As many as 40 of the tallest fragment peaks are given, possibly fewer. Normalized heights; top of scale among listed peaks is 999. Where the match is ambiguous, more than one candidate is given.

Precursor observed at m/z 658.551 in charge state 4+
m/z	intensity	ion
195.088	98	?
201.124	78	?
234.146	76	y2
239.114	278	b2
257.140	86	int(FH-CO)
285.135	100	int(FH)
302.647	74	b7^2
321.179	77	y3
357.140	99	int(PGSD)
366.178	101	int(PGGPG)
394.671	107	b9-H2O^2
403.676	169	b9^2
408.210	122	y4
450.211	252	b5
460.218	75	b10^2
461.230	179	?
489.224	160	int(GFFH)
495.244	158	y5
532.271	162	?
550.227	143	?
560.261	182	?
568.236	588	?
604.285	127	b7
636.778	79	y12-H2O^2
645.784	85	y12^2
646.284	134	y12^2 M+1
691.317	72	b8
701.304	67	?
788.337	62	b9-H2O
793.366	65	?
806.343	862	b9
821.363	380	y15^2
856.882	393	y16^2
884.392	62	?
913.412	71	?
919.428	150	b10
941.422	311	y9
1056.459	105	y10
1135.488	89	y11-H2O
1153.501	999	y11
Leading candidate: THPGGPGSDLAGFFHPDGPEYSSSSK, 99%
Mods: none; Matched intensity: 77%; Measured neutral mass: 2630.175 Da

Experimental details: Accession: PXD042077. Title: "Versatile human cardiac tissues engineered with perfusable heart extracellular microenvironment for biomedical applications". The sample derives from Sus scrofa domesticus. Recorded for this sample: material: decellularized heart extracellular matrix hydrogel. enzyme=trypsin. Mass spectrometer: Q Exactive HF. Fragmentation method: HCD.